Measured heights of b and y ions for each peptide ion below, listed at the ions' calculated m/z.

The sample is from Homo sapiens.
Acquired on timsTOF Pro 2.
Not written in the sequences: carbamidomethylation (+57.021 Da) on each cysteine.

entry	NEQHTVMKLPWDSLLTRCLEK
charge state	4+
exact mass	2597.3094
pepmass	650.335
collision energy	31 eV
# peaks
peak(244.093, 55.4)[b2] peak(372.151, 63.7)[b3] peak(484.735, 73.2)[b8(2+)] peak(509.210, 33.9)[b4] peak(541.277, 39.9)[b9(2+)]
peak(549.270, 41.7)[y4] peak(560.313, 31.0)[y9(2+)] peak(610.258, 50.6)[b5] peak(617.827, 51.2)[y10(2+)] peak(709.326, 47.0)[b6]
peak(710.866, 63.7)[y11(2+)] peak(740.356, 100.0)[b12(2+)] peak(759.393, 43.5)[y12(2+)] peak(806.419, 54.8)[y6] peak(815.935, 55.4)[y13(2+)]
peak(840.367, 82.7)[b7] peak(919.503, 30.3)[y7] peak(968.462, 33.3)[b8] peak(995.037, 53.6)[y16(2+)] peak(1025.531, 5.4)[b17(2+)]
peak(1032.587, 31.5)[y8] peak(1081.546, 29.8)[b9] peak(1242.641, 24.4)[y20(2+)]
//

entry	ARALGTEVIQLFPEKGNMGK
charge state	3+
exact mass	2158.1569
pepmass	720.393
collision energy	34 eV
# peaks
peak(228.146, 31.0)[b2] peak(335.175, 33.8)[y3] peak(399.727, 49.3)[b8(2+)] peak(412.267, 35.2)[b4] peak(430.718, 26.0)[y8(2+)]
peak(456.269, 43.3)[b9(2+)] peak(520.298, 33.4)[b10(2+)] peak(560.795, 100.0)[y10(2+)] peak(576.840, 41.2)[b11(2+)] peak(624.824, 41.2)[y11(2+)]
peak(634.334, 18.3)[y6] peak(681.366, 46.5)[y12(2+)] peak(699.378, 22.5)[b7] peak(763.377, 21.8)[y7] peak(798.447, 39.4)[b8]
peak(827.470, 29.6)[b15(2+)] peak(845.945, 22.2)[y15(2+)] peak(860.429, 53.5)[y8] peak(911.531, 23.6)[b9] peak(1007.498, 22.5)[y9]
peak(1039.589, 36.6)[b10] peak(1120.582, 31.3)[y10] peak(1152.674, 34.5)[b11] peak(1299.742, 22.5)[b12]
//

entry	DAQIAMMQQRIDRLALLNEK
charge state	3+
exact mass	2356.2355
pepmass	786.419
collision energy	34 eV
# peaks
peak(428.214, 65.7)[b4] peak(499.251, 68.7)[b5] peak(798.963, 79.1)[y13(2+)] peak(930.003, 84.3)[y15(2+)] peak(965.522, 96.3)[y16(2+)]
peak(1022.064, 94.8)[y17(2+)] peak(1041.551, 39.6)[b18(2+)] peak(1106.072, 100.0)[b19(2+)]
//